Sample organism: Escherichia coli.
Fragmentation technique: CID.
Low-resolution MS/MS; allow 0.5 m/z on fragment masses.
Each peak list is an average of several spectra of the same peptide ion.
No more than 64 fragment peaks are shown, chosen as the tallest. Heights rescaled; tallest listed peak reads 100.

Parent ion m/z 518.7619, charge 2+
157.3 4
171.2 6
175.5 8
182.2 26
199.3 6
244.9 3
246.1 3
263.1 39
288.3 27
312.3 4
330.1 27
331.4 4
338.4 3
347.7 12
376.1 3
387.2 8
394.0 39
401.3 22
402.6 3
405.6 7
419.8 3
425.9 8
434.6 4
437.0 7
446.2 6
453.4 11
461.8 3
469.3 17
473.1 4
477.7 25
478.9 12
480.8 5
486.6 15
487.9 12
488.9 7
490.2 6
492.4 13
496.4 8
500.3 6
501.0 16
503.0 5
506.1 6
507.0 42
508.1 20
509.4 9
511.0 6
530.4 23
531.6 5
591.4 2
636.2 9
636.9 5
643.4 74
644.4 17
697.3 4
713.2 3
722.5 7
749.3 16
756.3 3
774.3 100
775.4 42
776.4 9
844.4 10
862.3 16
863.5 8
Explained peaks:
288.3  y2 +LR
401.3  y3 +I
530.4  y4 +E
643.4  y5 +I
774.3  y6 +M
263.1  b2 +DM(ox)
394.0  b3 +M
507.0  b4 +I
636.2  b5 +E
749.3  b6 +I
862.3  b7 +L
244.9  b2-H2O
376.1  b3-H2O
844.4  b7-H2O
531.6  y4 isotope
644.4  y5 isotope
775.4  y6 isotope
Match: DM(ox)MIEILR
ID confidence: 0.99
Mods: oxidation on M2 | Formula: C43H77N11O14S2 | Cleavages seen: 6 of 7